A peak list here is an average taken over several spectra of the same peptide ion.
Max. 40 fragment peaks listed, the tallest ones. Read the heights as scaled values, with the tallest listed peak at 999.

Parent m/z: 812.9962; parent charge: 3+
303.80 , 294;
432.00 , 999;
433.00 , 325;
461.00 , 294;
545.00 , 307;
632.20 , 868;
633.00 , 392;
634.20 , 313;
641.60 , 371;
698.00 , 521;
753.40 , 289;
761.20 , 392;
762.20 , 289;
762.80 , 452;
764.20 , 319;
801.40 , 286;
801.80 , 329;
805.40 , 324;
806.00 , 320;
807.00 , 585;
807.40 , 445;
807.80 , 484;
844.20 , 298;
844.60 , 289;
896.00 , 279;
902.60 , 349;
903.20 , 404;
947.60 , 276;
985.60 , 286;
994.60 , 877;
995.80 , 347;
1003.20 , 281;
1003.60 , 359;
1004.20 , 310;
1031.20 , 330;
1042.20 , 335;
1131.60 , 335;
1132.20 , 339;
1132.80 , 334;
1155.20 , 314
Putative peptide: DNFGGQMYELMDDC[+57.0215]ESIQER, probability 0.99
Mods: carbamidomethylation on C14
Molecular formula: C99H149N27O39S3
Calculated monoisotopic mass: 2435.9668 Da
Share of listed intensity explained: 52%
Cleavages seen: 12 of 19
Fragment ions:
303.80  y2
432.00  y3
545.00  y4
632.20  y5
761.20  y6
461.00  y7++
641.60  y10++
698.00  y11++
762.80  y12++
844.20  y13++
1031.20  y17++
1042.20  b9
1155.20  b10
903.20  b15++
1003.60  b17++
1132.20  b19++
896.00  b8-NH3
807.00  prec-H2O+++
433.00  y3 isotope

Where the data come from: This sample is of Danio rerio origin. Acquired with CID fragmentation. Fragment masses are of low resolution, good to about 0.5 m/z.